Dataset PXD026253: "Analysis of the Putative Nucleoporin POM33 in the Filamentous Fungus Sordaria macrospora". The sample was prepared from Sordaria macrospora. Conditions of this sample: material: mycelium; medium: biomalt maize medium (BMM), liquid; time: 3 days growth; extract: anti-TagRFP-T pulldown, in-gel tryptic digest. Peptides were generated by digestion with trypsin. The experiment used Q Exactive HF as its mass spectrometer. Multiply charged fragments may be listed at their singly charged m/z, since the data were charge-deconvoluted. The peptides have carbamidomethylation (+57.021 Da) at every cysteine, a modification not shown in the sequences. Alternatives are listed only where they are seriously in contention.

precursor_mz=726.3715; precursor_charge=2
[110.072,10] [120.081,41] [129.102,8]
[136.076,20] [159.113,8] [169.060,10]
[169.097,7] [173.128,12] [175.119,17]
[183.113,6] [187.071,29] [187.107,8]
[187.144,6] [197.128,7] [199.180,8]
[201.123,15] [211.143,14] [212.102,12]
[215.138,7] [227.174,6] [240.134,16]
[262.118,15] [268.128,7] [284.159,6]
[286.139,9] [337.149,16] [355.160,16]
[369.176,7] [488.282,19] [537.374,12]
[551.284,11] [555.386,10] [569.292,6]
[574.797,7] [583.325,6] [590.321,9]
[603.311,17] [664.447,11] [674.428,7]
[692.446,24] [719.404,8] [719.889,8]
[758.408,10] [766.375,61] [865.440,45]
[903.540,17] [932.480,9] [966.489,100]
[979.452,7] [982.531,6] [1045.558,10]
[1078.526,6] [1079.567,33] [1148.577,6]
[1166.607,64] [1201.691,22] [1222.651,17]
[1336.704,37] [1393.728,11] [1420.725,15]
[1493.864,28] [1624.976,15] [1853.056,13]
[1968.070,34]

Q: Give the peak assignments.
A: 966.489 (y8), 1166.607 (y10), 766.375 (y6), 865.440 (y7), 1079.567 (y9), 187.071 (b2), 136.076 (immonium Y), 488.282 (y4), 603.311 (y5), 175.119 (y1), 355.160 (b4-H2O), 201.123 (int(SL)), 173.128 (int(SL-CO)), 169.060 (b2-H2O), 286.139 (b3), 159.113 (int(VS-CO)), 187.107 (int(VS)), 215.138 (int(LT)), 268.128 (b3-H2O), 197.128 (int(LT-H2O)), 574.797 (y10-H2O++), 169.097 (int(VS-H2O)), 569.292 (b6-H2O), 183.113 (int(SL-H2O)), 187.144 (int(LT-CO))

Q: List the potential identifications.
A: EGVSLTVYDELAR - high, 99%

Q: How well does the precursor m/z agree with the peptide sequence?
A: Theory gives m/z 726.3725; the error is then -1.3 ppm.

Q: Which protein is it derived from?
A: Glycosyltransferase 2-like domain-containing protein (SMACR_04376, A0A8S8ZIV2), residues 706 to 718; the same sequence is also encoded elsewhere (other genes: 1).

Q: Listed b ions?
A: b2 and b3.